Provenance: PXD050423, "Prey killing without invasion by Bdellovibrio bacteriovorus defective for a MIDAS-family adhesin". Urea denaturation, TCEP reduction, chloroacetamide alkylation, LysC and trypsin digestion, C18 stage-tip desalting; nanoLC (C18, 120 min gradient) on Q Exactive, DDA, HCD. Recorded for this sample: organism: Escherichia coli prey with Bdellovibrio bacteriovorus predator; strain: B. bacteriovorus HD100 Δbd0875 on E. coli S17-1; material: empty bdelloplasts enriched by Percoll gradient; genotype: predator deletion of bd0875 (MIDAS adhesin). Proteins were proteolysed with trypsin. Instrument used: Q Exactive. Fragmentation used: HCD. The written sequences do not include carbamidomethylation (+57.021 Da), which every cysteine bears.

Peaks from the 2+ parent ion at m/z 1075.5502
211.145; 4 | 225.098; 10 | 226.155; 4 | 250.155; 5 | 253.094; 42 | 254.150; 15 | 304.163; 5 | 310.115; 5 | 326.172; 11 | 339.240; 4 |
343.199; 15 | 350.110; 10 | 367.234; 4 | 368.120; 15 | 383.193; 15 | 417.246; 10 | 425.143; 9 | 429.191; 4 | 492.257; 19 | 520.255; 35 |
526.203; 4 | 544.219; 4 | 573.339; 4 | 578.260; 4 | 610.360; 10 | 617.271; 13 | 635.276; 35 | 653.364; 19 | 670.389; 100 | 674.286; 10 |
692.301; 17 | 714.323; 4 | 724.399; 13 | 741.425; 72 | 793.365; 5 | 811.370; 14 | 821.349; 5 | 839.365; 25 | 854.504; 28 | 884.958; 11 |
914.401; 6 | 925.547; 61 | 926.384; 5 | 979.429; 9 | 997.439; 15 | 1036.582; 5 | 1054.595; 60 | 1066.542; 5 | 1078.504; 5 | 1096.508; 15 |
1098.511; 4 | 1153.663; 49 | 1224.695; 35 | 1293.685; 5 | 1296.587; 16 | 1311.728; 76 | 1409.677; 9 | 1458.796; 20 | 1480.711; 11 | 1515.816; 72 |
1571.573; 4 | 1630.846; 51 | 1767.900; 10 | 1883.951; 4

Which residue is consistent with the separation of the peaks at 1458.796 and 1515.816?
Here the gap is 57.020, a match for glycine (G) with its residue mass of 57.021.

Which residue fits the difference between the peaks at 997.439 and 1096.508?
They sit 99.069 apart, and that matches valine (V) (residue mass 99.068).

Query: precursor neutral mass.
From (m/z − 1.00728) × 2 we get 2149.086 Da.

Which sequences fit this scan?
GPLDHDGFSAVEAIAPGVIER (0.99)

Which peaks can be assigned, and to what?
211.145 (internal PL), 225.098 (internal DH-CO), 250.155 (b3-H2O), 253.094 (internal DH), 254.150 (internal PGV), 304.163 (y2), 310.115 (internal HDG), 326.172 (internal PLD), 367.234 (internal PGVI), 368.120 (internal DHD), 383.193 (b4), 417.246 (y3), 425.143 (internal DHDG), 492.257 (a5), 520.255 (b5), 573.339 (y5), 578.260 (internal PLDHD), 617.271 (b6-H2O), 635.276 (b6), 653.364 (y6-NH3), 670.389 (y6), 674.286 (b7-H2O), 692.301 (b7), 724.399 (y7-NH3), 741.425 (y7), 811.370 (a8), 821.349 (b8-H2O), 839.365 (b8), 854.504 (y8), 925.547 (y9), 979.429 (b10-H2O), 997.439 (b10), 1036.582 (y10-H2O), 1054.595 (y10), 1066.542 (parent-H2O²⁺), 1078.504 (b11-H2O), 1096.508 (b11), 1153.663 (y11), 1224.695 (y12), 1296.587 (b13), 1311.728 (y13), 1409.677 (b14), 1458.796 (y14), 1480.711 (b15), 1515.816 (y15), 1630.846 (y16), 1767.900 (y17)

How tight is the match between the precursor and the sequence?
Expected m/z 1075.5475; deviation +2.5 ppm.